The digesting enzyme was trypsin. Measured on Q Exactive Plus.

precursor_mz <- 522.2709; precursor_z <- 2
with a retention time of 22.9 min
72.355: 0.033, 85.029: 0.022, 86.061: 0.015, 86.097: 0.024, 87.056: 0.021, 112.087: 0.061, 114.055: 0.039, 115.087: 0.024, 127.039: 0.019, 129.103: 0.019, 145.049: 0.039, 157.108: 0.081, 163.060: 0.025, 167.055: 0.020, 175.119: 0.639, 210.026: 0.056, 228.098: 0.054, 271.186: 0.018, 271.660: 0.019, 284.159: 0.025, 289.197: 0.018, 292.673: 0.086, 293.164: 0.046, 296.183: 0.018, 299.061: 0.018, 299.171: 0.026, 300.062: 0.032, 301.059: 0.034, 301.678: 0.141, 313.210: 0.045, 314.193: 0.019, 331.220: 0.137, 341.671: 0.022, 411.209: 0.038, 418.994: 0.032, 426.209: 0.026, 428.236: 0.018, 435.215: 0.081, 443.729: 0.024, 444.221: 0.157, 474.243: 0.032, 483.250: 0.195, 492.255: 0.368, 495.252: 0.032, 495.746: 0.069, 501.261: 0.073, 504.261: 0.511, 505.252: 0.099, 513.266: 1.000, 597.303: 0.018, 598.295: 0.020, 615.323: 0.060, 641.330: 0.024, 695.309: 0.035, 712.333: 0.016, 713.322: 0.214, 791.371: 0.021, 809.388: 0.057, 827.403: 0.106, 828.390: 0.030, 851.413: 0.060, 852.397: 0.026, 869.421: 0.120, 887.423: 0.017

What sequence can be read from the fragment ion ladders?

Taking the precursor at m/z 522.2709 with its charge of 2+, we get a neutral mass of 1042.527 Da.

b fragments, read from the N-terminus, starting with one proton (1.007):
b1 114.055: +113.048 = A with the terminal +42.01
b2 228.098: +114.043 = N
b(n) 598.295: +370.197 = a gap that this step does not resolve
b(n) 713.322: +115.027 = D
b(n) 869.421: +156.099 = R
Last b ion to whole peptide (MH+, less water): 156.10 = R

Putting the steps together: [Acetyl]-AN{370.197}DRR. This is not a full sequence.

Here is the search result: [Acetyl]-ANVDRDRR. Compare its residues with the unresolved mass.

370.197 Da is VDR, whose residues add up to 370.196.
The whole peptide comes to 1042.527 Da, against 1042.527 measured.

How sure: confident
Ion assignments: 86.061 [a1] | 87.056 [immonium N] | 112.087 [immonium R-NH3] | 114.055 [b1] | 157.108 [y1-H2O] | 175.119 [y1] | 228.098 [b2] | 292.673 [y4-H2O++] | 293.164 [y4-NH3++] | 299.171 [a3] | 301.678 [y4++] | 313.210 [y2-H2O] | 314.193 [y2-NH3] | 331.220 [y2] | 426.209 [b7-H2O++] | 428.236 [y3-H2O] | 435.215 [b7++] | 513.266 [p-H2O++] | 598.295 [b5] | 695.309 [b6-H2O] | 713.322 [b6] | 851.413 [b7-H2O] | 852.397 [b7-NH3] | 869.421 [b7]